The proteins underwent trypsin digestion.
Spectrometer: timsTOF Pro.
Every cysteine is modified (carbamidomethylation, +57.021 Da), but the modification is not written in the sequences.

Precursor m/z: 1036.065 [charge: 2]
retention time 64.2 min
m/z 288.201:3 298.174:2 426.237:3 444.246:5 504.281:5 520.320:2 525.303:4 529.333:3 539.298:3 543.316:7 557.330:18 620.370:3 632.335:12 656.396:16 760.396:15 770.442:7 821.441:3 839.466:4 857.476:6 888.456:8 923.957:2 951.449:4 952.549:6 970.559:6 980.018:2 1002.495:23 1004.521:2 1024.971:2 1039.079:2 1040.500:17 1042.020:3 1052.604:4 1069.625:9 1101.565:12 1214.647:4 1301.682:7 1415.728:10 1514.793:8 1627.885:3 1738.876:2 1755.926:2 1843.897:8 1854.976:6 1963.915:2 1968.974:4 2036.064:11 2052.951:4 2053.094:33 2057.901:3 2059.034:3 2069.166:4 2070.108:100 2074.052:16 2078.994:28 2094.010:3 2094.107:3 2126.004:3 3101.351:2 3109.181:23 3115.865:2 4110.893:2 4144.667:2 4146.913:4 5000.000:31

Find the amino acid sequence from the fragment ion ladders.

A precursor at m/z 1036.065 with charge 2+ means a neutral mass of 2070.115 Da.

y ions read from the C-terminal end; the starting point is water plus a proton (19.018):
y2 288.201: +269.183 = possibly L/I + R (order not shown)
y4 504.281: +216.080 = possibly D + T, or E + S (order not shown)
y5 632.335: +128.054 = Q
y6 760.396: +128.061 = Q
y7 888.456: +128.060 = Q
y8 1002.495: +114.039 = N
y9 1101.565: +99.070 = V
y10 1214.647: +113.082 = L/I
y11 1301.682: +87.035 = S
y12 1415.728: +114.046 = N
y13 1514.793: +99.065 = V
y14 1627.885: +113.092 = L/I
y15 1755.926: +128.041 = Q
The last y ion falls 315.20 short of MH+, which corresponds to an unassigned stretch

b series, reading in from the N-terminus, initial value a proton (1.007):
b? 444.246: +443.239 = an unassigned stretch
b? 557.330: +113.084 = L/I
b? 656.396: +99.066 = V
b? 770.442: +114.046 = N
b? 857.476: +87.034 = S
b? 970.559: +113.083 = L/I
b? 1069.625: +99.066 = V

What the steps support is <gap 315.20>QLVNSLVNQQQ<gap 216.080><gap 269.183>; they leave the rest open. Each L may be isoleucine.

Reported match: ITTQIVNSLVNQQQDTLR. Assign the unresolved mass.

315.20 = ITT (calculated 315.179)
216.080 = DT (calculated 216.075)
269.183 = LR (calculated 269.185)
Calculated mass 2070.107 Da; observed 2070.115 Da.

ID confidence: 99%
What each peak is:
288.201: y2
298.174: b3-18
426.237: b4-18
444.246: b4
504.281: y4
529.333: a5
557.330: b5
632.335: y5
656.396: b6
760.396: y6
770.442: b7
839.466: b8-18
857.476: b8
888.456: y7
952.549: b9-18
970.559: b9
1002.495: y8
1052.604: b10-17
1069.625: b10
1101.565: y9
1214.647: y10
1301.682: y11
1415.728: y12
1514.793: y13
1627.885: y14
1755.926: y15